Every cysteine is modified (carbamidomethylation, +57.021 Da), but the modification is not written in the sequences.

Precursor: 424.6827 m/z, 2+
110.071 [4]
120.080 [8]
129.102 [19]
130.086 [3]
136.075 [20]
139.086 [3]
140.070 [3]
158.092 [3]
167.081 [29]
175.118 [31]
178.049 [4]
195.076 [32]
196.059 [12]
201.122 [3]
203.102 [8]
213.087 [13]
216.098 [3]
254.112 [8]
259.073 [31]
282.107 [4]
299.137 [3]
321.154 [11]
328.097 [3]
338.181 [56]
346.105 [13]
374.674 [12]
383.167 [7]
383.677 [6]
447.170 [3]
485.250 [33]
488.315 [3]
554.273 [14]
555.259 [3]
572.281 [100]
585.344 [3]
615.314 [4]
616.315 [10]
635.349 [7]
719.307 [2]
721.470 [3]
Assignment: EM(+15.99)SFYR
ID confidence: 0.99
Monoisotopic mass: 847.3534 Da; Precursor mass error: -3.1 ppm; Share of listed intensity explained: 63%; Cleavages seen: 4 of 5; Species: Homo sapiens; Observed mass: 847.351 Da
Interpreted peaks: 175.118 (y1+) | 338.181 (y2+) | 485.250 (y3+) | 572.281 (y4+) | 158.092 (y1-NH3+) | 321.154 (y2-NH3+) | 554.273 (y4-H2O+) | 555.259 (y4-NH3+) | 213.087 (b2-CH4SO+) | 259.073 (b2-H2O+) | 346.105 (b3-H2O+) | 120.080 (imm. F) | 136.075 (imm. Y)

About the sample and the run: The origin of the sample is Homo sapiens. Digestion enzyme: trypsin. Peptides were fragmented with HCD.